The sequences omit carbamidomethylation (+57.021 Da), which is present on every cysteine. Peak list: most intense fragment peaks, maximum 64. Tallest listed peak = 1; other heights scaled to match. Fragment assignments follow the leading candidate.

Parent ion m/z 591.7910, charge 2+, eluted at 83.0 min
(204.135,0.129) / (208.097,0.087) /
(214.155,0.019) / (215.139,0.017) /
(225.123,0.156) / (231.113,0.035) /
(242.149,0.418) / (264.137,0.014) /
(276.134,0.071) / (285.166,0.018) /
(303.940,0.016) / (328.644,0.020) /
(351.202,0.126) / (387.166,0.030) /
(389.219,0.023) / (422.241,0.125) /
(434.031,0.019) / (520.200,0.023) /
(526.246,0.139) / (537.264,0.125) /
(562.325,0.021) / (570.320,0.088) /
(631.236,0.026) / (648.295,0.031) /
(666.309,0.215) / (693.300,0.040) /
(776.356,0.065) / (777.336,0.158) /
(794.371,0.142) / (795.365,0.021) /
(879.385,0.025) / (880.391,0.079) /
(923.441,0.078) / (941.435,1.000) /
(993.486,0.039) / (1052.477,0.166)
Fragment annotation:
204.135  y2
351.202  y3
422.241  y4
537.264  y5
666.309  y6
794.371  y7
941.435  y8
242.149  b2
389.219  b3
648.295  y6-H2O
776.356  y7-H2O
777.336  y7-NH3
1052.477  y9-NH3
526.246  y9-H2O++
225.123  b2-NH3
214.155  a2
276.134  internal-QF
520.200  internal-FQED
Top hit: LQFQEDAFGK - almost certain, 99%
Chemical formula: C54H79N13O17
Calculated monoisotopic mass: 1181.5717 Da
Mass error: -3.6 ppm
Bond coverage: 7 of 9
Organism: Homo sapiens
Neutral mass: 1181.567 Da
Order not fixed by the main ion series: L1-Q2, G9-K10

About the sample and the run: The sample originates from Homo sapiens. Recorded for this sample: run type: fraction series; material: cell lysate tryptic digest; method: 2D SCX-RP UHPLC-MS/MS, long gradients; fraction: SCX 20 mM salt step. Fragmentation = HCD.